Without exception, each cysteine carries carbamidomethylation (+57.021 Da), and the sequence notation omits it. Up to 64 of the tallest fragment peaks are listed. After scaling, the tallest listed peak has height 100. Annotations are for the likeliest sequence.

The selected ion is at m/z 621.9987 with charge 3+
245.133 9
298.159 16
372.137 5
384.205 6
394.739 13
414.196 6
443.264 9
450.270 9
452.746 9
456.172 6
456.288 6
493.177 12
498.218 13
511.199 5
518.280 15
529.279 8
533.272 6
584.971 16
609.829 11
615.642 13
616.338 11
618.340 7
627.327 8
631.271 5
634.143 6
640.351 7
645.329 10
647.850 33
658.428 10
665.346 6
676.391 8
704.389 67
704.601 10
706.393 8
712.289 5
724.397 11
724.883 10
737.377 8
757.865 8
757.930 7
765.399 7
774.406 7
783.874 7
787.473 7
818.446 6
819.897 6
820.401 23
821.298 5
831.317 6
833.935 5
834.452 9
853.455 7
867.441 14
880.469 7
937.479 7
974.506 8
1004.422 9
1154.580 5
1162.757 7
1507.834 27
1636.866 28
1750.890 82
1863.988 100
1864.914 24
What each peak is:
647.850  y11^2
704.389  y12^2
818.446  y14^2
1750.890  y15
867.441  y15-17^2
737.377  b13-17^2
616.338  prec-17^3
1863.988  prec
Proposed sequence: IDEVLDKVGMKDFLNK
Estimated confidence: very likely, 85%
Could also be: other, long shot, 15%
Modifications: none; Molecular formula: C83H138N20O26S; Theoretical neutral mass: 1862.9812 Da; Mass error: -3.7 ppm; Matched intensity: 38%; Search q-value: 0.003; Organism: Flavobacterium johnsoniae

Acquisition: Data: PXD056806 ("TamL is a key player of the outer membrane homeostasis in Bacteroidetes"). The specimen is from Flavobacterium johnsoniae. Recorded for this sample: medium: CYE medium. Protease used: trypsin. Acquired on timsTOF Pro.